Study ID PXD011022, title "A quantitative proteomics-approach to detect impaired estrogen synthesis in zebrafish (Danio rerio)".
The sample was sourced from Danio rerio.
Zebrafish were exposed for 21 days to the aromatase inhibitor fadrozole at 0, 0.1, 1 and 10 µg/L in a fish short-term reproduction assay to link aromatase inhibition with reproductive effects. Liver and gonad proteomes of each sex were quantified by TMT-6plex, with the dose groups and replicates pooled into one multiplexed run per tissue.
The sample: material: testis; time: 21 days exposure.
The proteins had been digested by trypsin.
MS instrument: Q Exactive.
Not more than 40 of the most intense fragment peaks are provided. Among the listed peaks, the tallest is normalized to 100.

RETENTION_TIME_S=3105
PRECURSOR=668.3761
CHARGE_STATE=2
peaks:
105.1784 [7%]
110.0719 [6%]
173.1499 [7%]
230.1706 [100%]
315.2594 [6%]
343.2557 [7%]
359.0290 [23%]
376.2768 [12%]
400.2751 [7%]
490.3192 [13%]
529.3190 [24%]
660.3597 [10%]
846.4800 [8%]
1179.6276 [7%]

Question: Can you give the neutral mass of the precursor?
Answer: Result 1334.738 Da; calc: (m/z − 1.00728) × 2.

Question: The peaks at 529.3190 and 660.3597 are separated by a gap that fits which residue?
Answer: Observed 131.0407, residue mass 131.0405, matched to methionine (M).

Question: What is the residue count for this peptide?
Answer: Residues: 7.

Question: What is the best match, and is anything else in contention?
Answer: [+229.1629]-LGEMWNK[+229.1629] [99%]

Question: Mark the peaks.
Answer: 230.1706 = cleaved tag; 529.3190 = b3; 490.3192 = y2; 376.2768 = y1; 660.3597 = b4; 400.2751 = b2; 343.2557 = b1; 315.2594 = a1

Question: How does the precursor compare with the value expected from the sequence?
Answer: Calc. m/z 668.3784, error -3.4 ppm.

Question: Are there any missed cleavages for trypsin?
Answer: Count: 0.

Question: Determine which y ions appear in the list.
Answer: y1 and y2.